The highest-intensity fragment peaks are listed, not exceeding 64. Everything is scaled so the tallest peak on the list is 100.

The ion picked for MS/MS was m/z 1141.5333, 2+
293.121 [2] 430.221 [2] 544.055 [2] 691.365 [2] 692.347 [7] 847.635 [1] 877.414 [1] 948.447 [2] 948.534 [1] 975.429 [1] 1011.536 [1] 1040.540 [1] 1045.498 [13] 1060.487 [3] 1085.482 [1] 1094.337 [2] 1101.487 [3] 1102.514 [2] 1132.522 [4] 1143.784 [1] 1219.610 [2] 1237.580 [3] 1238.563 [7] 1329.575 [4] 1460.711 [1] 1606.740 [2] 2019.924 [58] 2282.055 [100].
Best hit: YVPGSSSGSSNTLPAADPFTGGGR, 90%
Modifications: none; Explained intensity: 80%; Bonds covered: 6 of 23; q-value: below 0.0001; Protein: Phospholipase A-2-activating protein (PLAA, A7Z055); Location: 477-500; Species: Bos taurus; Neutral mass: 2281.052 Da
Peak annotations: 2282.055 is parent, 2019.924 is y22, 1045.498 is y11, 1132.522 is parent-H2O(2+), 1237.580 is b13, 948.447 is y10, 691.365 is y7, 877.414 is y9, 1460.711 is y15

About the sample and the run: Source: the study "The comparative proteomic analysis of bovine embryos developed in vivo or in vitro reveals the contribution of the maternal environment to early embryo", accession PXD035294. Origin (species): Bos taurus. Conditions of this sample: material: pool of 4 embryos; time: 8-12 cell stage. Proteolysis: trypsin. The mass spectrometer was timsTOF.